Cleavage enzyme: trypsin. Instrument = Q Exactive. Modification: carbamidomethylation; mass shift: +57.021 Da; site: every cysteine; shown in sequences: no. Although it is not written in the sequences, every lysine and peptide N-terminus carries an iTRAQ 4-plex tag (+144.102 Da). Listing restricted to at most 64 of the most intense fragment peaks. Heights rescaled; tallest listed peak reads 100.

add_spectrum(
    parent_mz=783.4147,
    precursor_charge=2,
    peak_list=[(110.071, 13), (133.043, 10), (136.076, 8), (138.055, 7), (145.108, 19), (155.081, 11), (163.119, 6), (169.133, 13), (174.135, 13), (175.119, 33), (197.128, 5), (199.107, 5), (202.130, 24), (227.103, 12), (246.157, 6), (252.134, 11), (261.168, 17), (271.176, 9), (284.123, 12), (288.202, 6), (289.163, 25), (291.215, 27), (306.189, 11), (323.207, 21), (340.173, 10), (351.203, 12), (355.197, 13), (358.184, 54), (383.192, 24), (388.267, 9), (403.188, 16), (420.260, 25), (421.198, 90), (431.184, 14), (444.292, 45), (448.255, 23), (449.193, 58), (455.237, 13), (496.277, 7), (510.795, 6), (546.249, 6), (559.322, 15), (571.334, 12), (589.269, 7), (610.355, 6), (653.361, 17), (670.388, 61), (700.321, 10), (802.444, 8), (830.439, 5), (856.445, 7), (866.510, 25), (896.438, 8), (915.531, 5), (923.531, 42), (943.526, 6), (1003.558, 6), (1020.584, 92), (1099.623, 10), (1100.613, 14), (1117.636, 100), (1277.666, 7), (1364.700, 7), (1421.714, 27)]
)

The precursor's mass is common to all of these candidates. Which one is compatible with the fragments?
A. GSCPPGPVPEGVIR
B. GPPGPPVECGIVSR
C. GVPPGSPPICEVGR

GSCPPGPVPEGVIR (A). Per candidate, the matched b and y ions number 18 for A, 3 for B and 3 for C.

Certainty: high
Peaks accounted for: 133.04 is imm(C(cam)) | 145.11 is cleaved tag | 155.08 is internal PG | 169.13 is internal PV-CO | 174.14 is a1 | 175.12 is y1 | 197.13 is internal PV | 199.11 is internal PE-CO | 202.13 is b1 | 227.10 is internal PE | 252.13 is internal PPG | 261.17 is a2 | 271.18 is y2-NH3 | 284.12 is internal PEG | 288.20 is y2 | 289.16 is b2 | 351.20 is internal PGPV | 383.19 is internal VPEG | 421.20 is a3 | 431.18 is b3-H2O | 444.29 is y4 | 448.26 is internal PPGPV | 449.19 is b3 | 496.28 is internal PEGVI | 510.80 is y10^2 | 546.25 is b4 | 559.32 is y11^2 | 653.36 is y6-NH3 | 670.39 is y6 | 700.32 is b6 | 866.51 is y8 | 896.44 is b8 | 923.53 is y9 | 1003.56 is y10-NH3 | 1020.58 is y10 | 1099.62 is y11-H2O | 1100.61 is y11-NH3 | 1117.64 is y11 | 1277.67 is y12 | 1364.70 is y13